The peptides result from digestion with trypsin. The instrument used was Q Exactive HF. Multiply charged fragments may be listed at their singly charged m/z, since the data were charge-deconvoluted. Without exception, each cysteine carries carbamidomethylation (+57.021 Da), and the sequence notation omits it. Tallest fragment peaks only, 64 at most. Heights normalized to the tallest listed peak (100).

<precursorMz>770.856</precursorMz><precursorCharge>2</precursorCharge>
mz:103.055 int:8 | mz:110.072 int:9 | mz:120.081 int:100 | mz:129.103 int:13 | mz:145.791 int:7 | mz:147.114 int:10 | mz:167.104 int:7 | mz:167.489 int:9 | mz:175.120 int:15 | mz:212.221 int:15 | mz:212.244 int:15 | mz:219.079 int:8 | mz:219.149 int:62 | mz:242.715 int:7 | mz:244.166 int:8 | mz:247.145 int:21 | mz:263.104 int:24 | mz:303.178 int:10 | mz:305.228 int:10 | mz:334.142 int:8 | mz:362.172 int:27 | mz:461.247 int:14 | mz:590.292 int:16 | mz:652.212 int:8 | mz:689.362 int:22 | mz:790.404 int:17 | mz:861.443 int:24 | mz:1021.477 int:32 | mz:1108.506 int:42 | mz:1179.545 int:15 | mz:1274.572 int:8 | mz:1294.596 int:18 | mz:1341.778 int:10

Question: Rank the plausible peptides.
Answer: VFDASCATVESAGAR (secure)

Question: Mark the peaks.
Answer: y_1 (175.120), y_3 (303.178), y_5 (461.247), y_6 (590.292), y_7 (689.362), y_8 (790.404), y_9 (861.443), y_10 (1021.477), y_11 (1108.506), y_12 (1179.545), b_2 (247.145), b_3 (362.172), a_2 (219.149), internal FD (263.104), internal FDA (334.142), F immonium (120.081)

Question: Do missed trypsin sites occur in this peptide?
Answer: Count: 0.